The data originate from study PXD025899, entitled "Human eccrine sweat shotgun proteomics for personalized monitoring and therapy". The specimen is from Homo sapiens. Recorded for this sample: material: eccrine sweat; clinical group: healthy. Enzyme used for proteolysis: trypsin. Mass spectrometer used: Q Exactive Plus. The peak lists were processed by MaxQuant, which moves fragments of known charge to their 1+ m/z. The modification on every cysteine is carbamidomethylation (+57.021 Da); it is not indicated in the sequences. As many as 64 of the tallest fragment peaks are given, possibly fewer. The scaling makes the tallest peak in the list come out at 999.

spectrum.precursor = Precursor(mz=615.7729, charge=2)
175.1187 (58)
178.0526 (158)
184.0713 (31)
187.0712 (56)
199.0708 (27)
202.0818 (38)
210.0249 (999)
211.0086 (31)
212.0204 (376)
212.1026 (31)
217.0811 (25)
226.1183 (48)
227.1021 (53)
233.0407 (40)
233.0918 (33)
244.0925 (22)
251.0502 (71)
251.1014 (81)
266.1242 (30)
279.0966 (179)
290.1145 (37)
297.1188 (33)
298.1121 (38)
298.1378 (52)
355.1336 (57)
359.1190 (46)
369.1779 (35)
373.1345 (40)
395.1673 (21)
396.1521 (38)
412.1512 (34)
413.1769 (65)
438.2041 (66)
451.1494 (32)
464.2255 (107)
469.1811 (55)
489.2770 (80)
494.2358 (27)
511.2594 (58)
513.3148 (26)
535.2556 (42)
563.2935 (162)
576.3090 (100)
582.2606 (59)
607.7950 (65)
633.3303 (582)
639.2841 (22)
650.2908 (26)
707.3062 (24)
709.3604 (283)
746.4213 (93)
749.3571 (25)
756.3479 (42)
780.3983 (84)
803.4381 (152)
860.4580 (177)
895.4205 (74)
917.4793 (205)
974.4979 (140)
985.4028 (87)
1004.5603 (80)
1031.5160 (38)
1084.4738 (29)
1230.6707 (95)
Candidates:
* GDYDAPTHQVQ	0.90
Mods: none
Share of listed intensity explained: 11%
Bond coverage: 6 of 10
Neutral mass: 1229.531 Da
Termini: one end was not made by the enzyme
Order taken from the database: G1-Y3, P6-T7, H8-Q9
Interpreted peaks:
451.1494 b(4)
494.2358 y(4)-17
511.2594 y(4)
709.3604 y(6)
780.3983 y(7)
895.4205 y(8)
985.4028 b(9)
1084.4738 b(10)